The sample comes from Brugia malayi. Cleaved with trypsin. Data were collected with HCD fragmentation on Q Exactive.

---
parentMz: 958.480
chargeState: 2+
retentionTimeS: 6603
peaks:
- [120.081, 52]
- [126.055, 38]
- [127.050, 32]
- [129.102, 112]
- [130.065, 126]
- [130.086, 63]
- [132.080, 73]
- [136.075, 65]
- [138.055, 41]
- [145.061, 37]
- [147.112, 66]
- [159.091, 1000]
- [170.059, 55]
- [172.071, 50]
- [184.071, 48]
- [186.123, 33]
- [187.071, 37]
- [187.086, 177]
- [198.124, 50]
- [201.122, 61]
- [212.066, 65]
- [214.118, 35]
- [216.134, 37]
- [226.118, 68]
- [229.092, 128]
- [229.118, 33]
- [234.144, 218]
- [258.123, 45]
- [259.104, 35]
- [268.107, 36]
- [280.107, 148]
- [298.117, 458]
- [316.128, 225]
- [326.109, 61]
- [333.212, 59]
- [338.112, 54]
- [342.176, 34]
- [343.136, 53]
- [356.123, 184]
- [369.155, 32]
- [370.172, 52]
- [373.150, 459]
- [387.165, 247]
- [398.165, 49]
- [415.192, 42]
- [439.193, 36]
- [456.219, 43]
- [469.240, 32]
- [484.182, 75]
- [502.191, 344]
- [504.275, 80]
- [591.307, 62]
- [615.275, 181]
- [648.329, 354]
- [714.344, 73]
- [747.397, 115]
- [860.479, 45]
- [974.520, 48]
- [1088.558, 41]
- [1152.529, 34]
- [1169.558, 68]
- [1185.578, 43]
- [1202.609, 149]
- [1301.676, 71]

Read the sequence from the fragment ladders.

The neutral mass calculated from the precursor m/z 958.480 and charge 2+ is 1914.945 Da.

y-ion ladder, read starting at the C-terminus, from H2O plus a proton (19.018):
y1 147.112: +128.094 = K
y2 234.144: +87.032 = S
y3 333.212: +99.068 = V
y5 504.275: +171.063 = perhaps G + N (order unknown)
y6 591.307: +87.032 = S
y7 648.329: +57.022 = G
y8 747.397: +99.068 = V
y9 860.479: +113.082 = L/I
y10 974.520: +114.041 = N
y11 1088.558: +114.038 = N
y12 1202.609: +114.051 = N
y13 1301.676: +99.067 = V
From the last y ion to the intact peptide (MH+): 614.28 = a gap, not read here

b series, reading in from the N-terminus, initial value a proton (1.007):
b2 316.128: +315.121 = perhaps E + W (order unknown)
b3 387.165: +71.037 = A
b4 502.191: +115.026 = D
b5 615.275: +113.084 = L/I
b6 714.344: +99.069 = V
b 1169.558: +455.214 = a gap, not read here

Sequence with mass gaps: <gap 315.121>ADLVNNNLVGS<gap 171.063>VSK. I and L are not distinguished.

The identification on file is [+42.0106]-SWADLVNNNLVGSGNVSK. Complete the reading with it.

Gap 315.121 -> [+42.0106]-SW (315.122)
Gap 171.063 -> GN (171.064)
The peptide's calculated mass is 1914.944 Da.

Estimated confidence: high, 99%
Fragment assignments: 127.05: internal GS-H2O, 129.10: y1-H2O, 130.09: y1-NH3, 145.06: internal GS, 147.11: y1, 159.09: W immonium, 172.07: internal GN, 186.12: internal VN-CO, 187.07: internal AD, 201.12: internal DL-CO, 214.12: internal VN, 216.13: y2-H2O, 229.09: internal NN, 229.12: internal DL, 234.14: y2, 258.12: internal WA, 259.10: internal SGN, 298.12: b2-H2O, 316.13: b2, 333.21: y3, 342.18: internal NNL, 343.14: internal NNN, 369.16: b3-H2O, 373.15: internal WAD, 387.17: b3, 456.22: internal NNNL, 484.18: b4-H2O, 502.19: b4, 504.28: y5, 591.31: y6, 615.28: b5, 648.33: y7, 714.34: b6, 747.40: y8, 860.48: y9, 974.52: y10, 1088.56: y11, 1152.53: b10-NH3, 1169.56: b10, 1185.58: y12-NH3, 1202.61: y12, 1301.68: y13